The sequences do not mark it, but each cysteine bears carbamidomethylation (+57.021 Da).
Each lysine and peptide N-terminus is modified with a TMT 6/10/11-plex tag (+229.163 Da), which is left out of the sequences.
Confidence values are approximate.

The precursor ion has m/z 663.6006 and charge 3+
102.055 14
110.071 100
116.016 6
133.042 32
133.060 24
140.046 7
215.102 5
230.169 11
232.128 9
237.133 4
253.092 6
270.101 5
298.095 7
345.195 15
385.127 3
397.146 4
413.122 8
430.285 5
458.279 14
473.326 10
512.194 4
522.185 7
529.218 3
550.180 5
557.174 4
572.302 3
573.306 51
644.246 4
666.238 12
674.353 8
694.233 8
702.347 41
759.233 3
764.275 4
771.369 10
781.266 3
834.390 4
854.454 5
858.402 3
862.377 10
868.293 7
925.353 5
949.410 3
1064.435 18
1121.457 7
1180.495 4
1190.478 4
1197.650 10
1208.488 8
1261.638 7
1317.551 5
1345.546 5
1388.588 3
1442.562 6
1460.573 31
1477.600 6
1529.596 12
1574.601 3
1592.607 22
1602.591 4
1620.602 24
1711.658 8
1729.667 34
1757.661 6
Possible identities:
* DIDECSDGSHDCHVN (prob. 0.99)
Mods: only the fixed ones; Formula: C74[13C]4H118N23[15N]O33S2; Cleavages seen: 14 of 14; From protein: EGF-like domain-containing protein (NEMVEDRAFT_v1g80370, A7RGE4); Residues: 582-596; Taxon: Nematostella vectensis
Matched peaks:
y1	133.060
y2	232.128
y4	529.218
y5	644.246
y8	925.353
b1	345.195
b2	458.279
b3	573.306
b4	702.347
b5	862.377
b6	949.410
b7	1064.435
b8	1121.457
b9	1208.488
b10	1345.546
b11	1460.573
b12	1620.602
b13	1757.661
y2-NH3	215.102
y4-NH3	512.194
y6-NH3	764.275
b9-H2O	1190.478
b11-H2O	1442.562
b12-H2O	1602.591
a2	430.285
a4	674.353
a9	1180.495
a10	1317.551
a12	1592.607
a13	1729.667
internal HV	237.133
internal HD	253.092
internal CH-CO	270.101
internal CH	298.095
internal DGSH	397.146
internal HDC	413.122
internal HDCH	550.180
imm E	102.055
imm H	110.071
imm C(cam)	133.042
cleaved tag	230.169

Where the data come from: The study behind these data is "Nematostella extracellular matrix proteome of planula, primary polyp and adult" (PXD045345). This one is from Nematostella vectensis. Recorded for this sample: material: decellularized mesoglea (extracellular matrix). Protein digestion was performed with trypsin. The mass spectrometer used for acquisition was Q Exactive.